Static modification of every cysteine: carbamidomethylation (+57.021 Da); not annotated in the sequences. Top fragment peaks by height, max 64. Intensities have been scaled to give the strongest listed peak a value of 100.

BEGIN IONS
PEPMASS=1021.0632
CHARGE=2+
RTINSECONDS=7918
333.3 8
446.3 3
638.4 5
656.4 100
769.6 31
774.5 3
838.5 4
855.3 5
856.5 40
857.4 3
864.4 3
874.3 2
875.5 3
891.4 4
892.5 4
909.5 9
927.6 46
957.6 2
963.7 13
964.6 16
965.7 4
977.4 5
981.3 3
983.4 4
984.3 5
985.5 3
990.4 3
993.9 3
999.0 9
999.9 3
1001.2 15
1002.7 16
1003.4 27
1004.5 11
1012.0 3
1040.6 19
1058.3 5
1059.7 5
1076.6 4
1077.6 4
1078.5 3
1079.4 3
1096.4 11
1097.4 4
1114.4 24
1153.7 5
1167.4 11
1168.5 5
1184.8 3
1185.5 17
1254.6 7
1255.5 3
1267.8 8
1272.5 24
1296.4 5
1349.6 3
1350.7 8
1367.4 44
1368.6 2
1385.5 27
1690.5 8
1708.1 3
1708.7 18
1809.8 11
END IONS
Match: DTLEDSLNLIASLPLLTGR
Match confidence: very high, 99%
Modified residues: none; Mass error: +0.8 ppm; Cleavages seen: 11 of 18; Organism: Saccharomyces cerevisiae; Residues whose order the peaks leave open: T2-L7, P14-L15, G18-R19
Fragment annotation:
| m/z | ion |
|---|---|
| 333.3 | y(3) |
| 446.3 | y(4) |
| 638.4 | y(6)-H2O |
| 656.4 | y(6) |
| 769.6 | y(7) |
| 838.5 | y(8)-H2O |
| 856.5 | y(8) |
| 857.4 | y(8) isotope |
| 909.5 | y(9)-H2O |
| 927.6 | y(9) |
| 963.7 | y(18)^2 |
| 983.4 | b(9)-H2O |
| 984.3 | b(9)-NH3 |
| 985.5 | b(9)-NH3 isotope |
| 1001.2 | b(9) |
| 1012.0 | p-H2O^2 |
| 1040.6 | y(10) |
| 1096.4 | b(10)-H2O |
| 1114.4 | b(10) |
| 1153.7 | y(11) |
| 1167.4 | b(11)-H2O |
| 1185.5 | b(11) |
| 1254.6 | b(12)-H2O |
| 1267.8 | y(12) |
| 1272.5 | b(12) |
| 1367.4 | b(13)-H2O |
| 1385.5 | b(13) |
| 1708.7 | b(16) |
| 1809.8 | b(17) |

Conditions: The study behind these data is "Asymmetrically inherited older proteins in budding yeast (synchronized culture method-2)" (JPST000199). The sample derives from Saccharomyces cerevisiae. The study seeks yeast proteins whose older copies are preferentially retained by mother cells at division, which may contribute to replicative aging. Virgin G1 cells were grown through one synchronized cycle while newly synthesized proteins were labelled with stable-isotope amino acids; mother and daughter cells were then separated and their proteomes analysed in three datasets, each fractionated. The sample: run type: fraction series; material: daughter cells; time: one synchronized cell cycle from virgin G1 cells; fraction: 1. Proteins were digested with trypsin. Source instrument: LTQ Orbitrap. Low-resolution MS/MS; allow 0.5 m/z on fragment masses.